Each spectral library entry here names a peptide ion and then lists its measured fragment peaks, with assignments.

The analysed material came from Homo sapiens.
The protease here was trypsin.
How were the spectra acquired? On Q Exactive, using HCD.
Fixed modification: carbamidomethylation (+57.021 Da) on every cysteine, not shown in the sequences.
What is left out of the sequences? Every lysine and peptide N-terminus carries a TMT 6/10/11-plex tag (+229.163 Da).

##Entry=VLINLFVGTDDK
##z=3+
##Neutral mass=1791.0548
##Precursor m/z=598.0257
m/z,Height,ion
973.59,5.2,
929.60,4.1,b6
926.47,6.1,
860.51,38.1,
844.48,6.8,
832.51,6.5,
821.44,12.5,
818.91,6.3,
817.90,5.5,
782.53,22.5,b5
764.40,13.8,y5
754.54,4.2,a5
747.42,82.7,
719.43,10.1,
676.39,39.5,
669.45,54.2,b4
661.41,19.6,
648.39,4.0,
606.33,8.0,y3
569.42,4.0,
555.41,15.5,b3
548.32,47.9,
541.39,4.2,
529.32,40.1,
523.34,4.2,
491.30,15.5,y2
474.73,11.7,
469.25,4.4,
456.34,4.5,
442.32,20.3,b2
433.73,4.2,
433.30,64.3,
428.31,11.2,
414.29,5.9,
376.28,41.1,y1
373.70,4.7,y5-H2O++
343.25,11.4,
329.24,23.5,b1
315.26,5.1,
301.24,10.8,a1
274.12,8.1,
248.18,4.6,
246.13,19.6,
239.15,5.8,
230.17,69.9,intact tag
195.12,5.4,
188.16,4.1,
183.15,5.6,
183.11,4.4,
177.11,12.3,
176.16,3.9,
175.12,24.0,
173.15,5.4,
158.09,4.0,
155.07,6.1,
137.06,5.7,
136.08,6.6,
133.09,63.0,
133.04,25.0,
120.08,100.0,Imm-F
113.06,5.0,
111.04,10.0,
104.05,5.0,
103.05,3.9,
//
Certainty: high

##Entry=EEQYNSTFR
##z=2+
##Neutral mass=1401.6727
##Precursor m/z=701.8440
m/z,Height,ion
1248.56,20.9,
1245.55,23.3,
1244.55,6.0,
1230.54,6.3,
1228.53,7.0,
1227.54,5.7,
1173.51,6.2,
1044.47,12.4,y8
980.45,7.7,b6
962.43,5.3,b6-H2O
915.43,14.1,y7
893.42,12.9,b5
787.37,7.9,y6
779.38,16.5,b4
751.38,6.5,a4
725.39,5.5,
693.34,7.2,p-NH3++
679.83,5.5,
645.30,5.6,
616.31,52.2,b3
588.32,10.7,a3
505.28,7.2,
488.26,35.2,b2
460.26,11.7,a2
377.19,5.6,
376.28,17.0,
359.21,36.3,b1
331.22,24.6,a1
322.19,9.6,y2
321.16,6.2,
305.16,15.0,y2-NH3
287.19,6.0,
278.11,7.1,int(YN)
273.21,5.5,
258.11,8.2,int(EQ)
240.10,8.1,int(EQ-H2O)
230.17,100.0,intact tag
229.17,5.2,
226.12,5.8,
221.13,9.8,
202.08,5.6,int(NS)
190.10,16.8,
188.16,11.4,
186.15,10.3,
184.07,5.2,int(NS-H2O)
176.16,6.4,
175.16,5.5,
175.12,98.4,y1
173.15,10.7,
171.08,19.1,
169.10,5.5,
158.09,34.6,y1-NH3
156.08,7.6,
155.08,6.5,
143.08,8.3,
141.10,5.8,
136.08,66.3,Imm-Y
120.08,65.5,Imm-F
116.07,19.6,
115.09,13.7,
112.09,18.1,Imm-R-NH3
110.07,21.6,
102.06,7.2,Imm-E
101.07,7.4,Imm-Q
//
Certainty: high

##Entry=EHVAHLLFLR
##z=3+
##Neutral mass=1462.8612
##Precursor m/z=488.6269
m/z,Height,ion
869.53,2.3,y7
798.50,2.8,y6
718.45,1.7,
666.38,11.5,b4
661.44,11.7,y5
628.39,3.7,
616.30,2.4,
611.35,2.4,
595.34,13.5,b3
583.36,1.5,
567.34,4.2,a3
548.35,12.3,y4
519.25,2.0,
496.27,33.0,b2
479.30,1.5,
474.29,4.8,
468.28,8.4,a2
435.27,6.1,y3
418.24,2.7,y3-NH3
408.26,2.3,
402.22,4.8,b5++
399.75,1.4,y6++
390.21,2.7,
388.22,5.8,
386.26,2.1,
383.23,2.5,
376.27,2.2,
374.24,2.1,int(LLF)
359.21,16.5,b1
346.22,2.4,
343.25,3.6,
331.22,4.5,
322.19,2.2,int(AHL)
306.18,1.5,
298.17,1.4,b3++
288.20,2.2,y2
272.19,2.1,
271.18,6.5,y2-NH3
261.16,4.1,int(LF)
251.15,5.9,int(HL)
248.64,4.8,b2++
248.18,4.4,
234.64,8.3,
233.16,6.6,int(LF-CO)
230.17,20.8,intact tag
227.18,4.5,int(LL)
227.10,1.9,
223.15,5.5,int(HL-CO)
209.10,5.5,int(AH)
199.18,2.6,int(LL-CO)
199.11,2.0,
192.08,2.0,
186.15,1.6,
181.11,6.9,int(AH-CO)
175.12,18.6,y1
166.06,1.4,
158.09,7.2,y1-NH3
156.11,3.0,
138.07,1.4,
120.08,22.4,Imm-F
116.07,3.0,
115.09,1.9,
112.09,2.1,Imm-R-NH3
110.07,100.0,Imm-H
//
Certainty: high

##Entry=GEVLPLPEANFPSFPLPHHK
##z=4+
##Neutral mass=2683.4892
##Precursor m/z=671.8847
m/z,Height,ion
957.58,6.7,y6
951.51,15.8,
945.59,6.7,
930.51,10.6,
930.01,6.3,
923.52,4.7,
874.56,8.9,
838.52,17.8,b6
812.96,6.0,
810.53,5.1,a6
788.45,39.1,
756.42,5.4,
747.45,19.9,y4
725.44,7.4,b5
704.45,24.9,
650.39,5.4,y3
644.87,10.1,y9++
628.39,56.0,b4
603.40,17.3,
600.39,4.7,a4
563.34,24.3,
515.30,33.8,b3
513.33,27.3,y2
506.32,11.7,
489.36,18.9,
487.31,8.1,a3
479.30,9.9,y6++
476.26,16.8,
416.23,18.7,b2
412.18,10.0,int(PEAN)
394.73,14.9,
393.23,12.8,
376.28,67.5,y1
374.23,18.1,y4++
370.75,6.3,
365.24,4.3,
339.21,12.7,
332.16,4.8,int(FPS)
330.69,6.7,
325.70,6.6,y3++
314.15,9.7,int(FPS-H2O)
298.14,15.2,int(PEA)
257.17,5.2,y2++
248.18,12.1,
235.14,5.1,
235.12,13.3,
234.12,5.0,
230.17,55.9,intact tag
227.10,34.2,
226.12,11.5,
216.10,5.6,
211.14,6.8,
207.12,4.2,
199.11,21.2,
186.09,5.7,
185.09,6.9,
183.15,12.9,
171.11,4.5,
167.08,8.4,
143.12,8.2,
136.08,100.0,
120.08,34.8,Imm-F
115.09,6.6,
110.07,18.3,Imm-H
//
Certainty: fairly high

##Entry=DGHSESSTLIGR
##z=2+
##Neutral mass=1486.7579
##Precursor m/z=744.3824
m/z,Height,ion
1333.65,15.3,
1330.64,17.6,
1271.62,10.9,
1143.57,22.9,
1009.47,15.8,
949.49,10.6,y9
815.45,12.4,
735.37,42.8,
733.42,11.5,y7
713.87,35.6,
699.88,30.7,
686.38,12.8,
674.33,12.0,
668.32,26.8,
665.83,43.1,
660.33,42.0,
647.31,16.3,
646.34,12.5,
615.33,13.9,
599.37,11.0,
572.28,10.6,b9++
563.30,11.4,
546.27,20.9,
539.28,11.8,b3
531.31,13.3,
511.28,11.4,a3
506.73,21.4,b8-H2O++
497.72,25.1,
489.25,11.6,
486.29,10.8,
442.24,11.4,
433.30,16.5,
425.21,17.4,
421.70,18.1,b6++
416.23,13.8,
408.23,12.2,
402.22,31.0,b2
378.18,12.8,
367.18,11.2,
345.20,43.8,b1
287.19,16.8,
273.21,13.3,
255.14,22.9,
254.15,12.6,
248.18,13.1,
239.11,10.4,
232.14,12.9,y2
230.17,100.0,intact tag
215.11,11.0,y2-NH3
188.16,12.8,
186.15,10.1,
175.12,95.3,y1
173.15,18.4,
171.08,48.9,
158.09,26.0,y1-NH3
155.08,19.1,
143.08,29.1,
136.08,13.1,
120.08,15.2,
116.07,17.8,
115.09,17.6,
112.09,24.1,Imm-R-NH3
110.07,51.6,Imm-H
101.07,15.5,
//
Certainty: fairly high